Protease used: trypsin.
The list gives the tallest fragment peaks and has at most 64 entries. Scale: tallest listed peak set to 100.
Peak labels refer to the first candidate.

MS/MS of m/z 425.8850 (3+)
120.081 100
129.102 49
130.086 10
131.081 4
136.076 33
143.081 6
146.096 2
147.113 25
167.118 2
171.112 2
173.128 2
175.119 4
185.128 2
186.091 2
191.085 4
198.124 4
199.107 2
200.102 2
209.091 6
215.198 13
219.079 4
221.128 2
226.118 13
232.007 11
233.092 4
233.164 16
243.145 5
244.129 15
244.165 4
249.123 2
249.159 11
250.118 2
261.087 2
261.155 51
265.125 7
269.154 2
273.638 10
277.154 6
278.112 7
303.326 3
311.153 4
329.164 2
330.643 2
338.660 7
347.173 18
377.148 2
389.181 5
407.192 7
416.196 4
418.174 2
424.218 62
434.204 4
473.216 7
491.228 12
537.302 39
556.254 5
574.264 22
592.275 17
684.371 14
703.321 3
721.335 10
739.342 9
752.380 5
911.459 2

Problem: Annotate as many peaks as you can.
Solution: 147.113 is y1 +K, 261.155 is y2 +N, 131.081 is y2(2+), 424.218 is y3 +Y, 537.302 is y4 +L, 269.154 is y4(2+), 684.371 is y5 +F, 347.173 is b3 +KSM, 434.204 is b4 +S, 491.228 is b5 +G, 592.275 is b6 +T, 739.342 is b7 +F, 129.102 is y1-H2O, 130.086 is y1-NH3, 243.145 is y2-H2O, 244.129 is y2-NH3, 407.192 is y3-NH3, 911.459 is y8-H2O, 198.124 is b2-H2O, 199.107 is b2-NH3, 329.164 is b3-H2O, 416.196 is b4-H2O, 209.091 is b4-NH3(2+), 473.216 is b5-H2O, 574.264 is b6-H2O, 721.335 is b7-H2O, 191.085 is internal-SM-CO, 219.079 is internal-SM, 221.128 is internal-TF-CO, 249.123 is internal-TF, 249.159 is internal-LY-CO, 250.118 is internal-YN-CO, 277.154 is internal-LY, 278.112 is internal-YN, 377.148 is internal-MSGT, 120.081 is imm F, 136.076 is imm Y

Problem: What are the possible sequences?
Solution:
1) KSMSGTFLYNK (0.99)

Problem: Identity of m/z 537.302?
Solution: That's y4 at m/z 537.302, in other words the last 4 residues (LYNK), charge 1+.

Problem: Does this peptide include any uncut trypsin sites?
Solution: The count is 1, after K1.

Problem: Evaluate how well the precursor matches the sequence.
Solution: Theoretical m/z = 425.8849, thus error = +0.2 ppm.

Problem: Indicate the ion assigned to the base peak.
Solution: Peak m/z 120.081 -> imm F: the immonium ion of phenylalanine.